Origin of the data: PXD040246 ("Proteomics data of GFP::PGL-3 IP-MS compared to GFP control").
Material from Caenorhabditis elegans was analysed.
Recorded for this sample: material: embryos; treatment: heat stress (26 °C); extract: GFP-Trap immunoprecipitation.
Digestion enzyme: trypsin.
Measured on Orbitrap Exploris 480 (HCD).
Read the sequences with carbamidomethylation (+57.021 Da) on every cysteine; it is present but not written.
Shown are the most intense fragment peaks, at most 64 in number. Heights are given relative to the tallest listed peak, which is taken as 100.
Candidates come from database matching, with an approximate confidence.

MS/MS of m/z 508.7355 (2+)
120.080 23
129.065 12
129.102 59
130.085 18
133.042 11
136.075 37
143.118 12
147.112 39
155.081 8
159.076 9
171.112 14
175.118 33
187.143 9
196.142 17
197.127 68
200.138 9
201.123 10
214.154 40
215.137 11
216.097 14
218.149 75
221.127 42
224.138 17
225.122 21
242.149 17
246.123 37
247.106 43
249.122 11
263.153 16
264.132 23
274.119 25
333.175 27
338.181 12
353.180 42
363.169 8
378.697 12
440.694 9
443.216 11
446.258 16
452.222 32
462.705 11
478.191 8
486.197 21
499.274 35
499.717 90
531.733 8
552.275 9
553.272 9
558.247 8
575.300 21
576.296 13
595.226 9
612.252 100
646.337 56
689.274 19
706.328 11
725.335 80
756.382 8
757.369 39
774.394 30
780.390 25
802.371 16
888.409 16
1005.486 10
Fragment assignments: 175.12 y1; 338.18 y2; 452.22 y3; 612.25 y4; 725.34 y5; 363.17 y5++; 595.23 y4-NH3; 274.12 b2-H2O; 264.13 a2; 133.04 imm C(cam); 136.08 imm Y
Best match: QYLCNYR
Conf.: 99%
Mods: only the fixed ones | Formula: C44H65N13O13S | Calculated monoisotopic mass: 1015.4546 Da | Backbone bonds with an ion: 5 of 6 | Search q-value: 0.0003 | Protein match: CCR4-NOT transcription complex subunit 4 (ntl-4, W6RTE4) | Residues: 97-103 | Species: Caenorhabditis elegans | Residues whose order the peaks leave open: Q1-Y2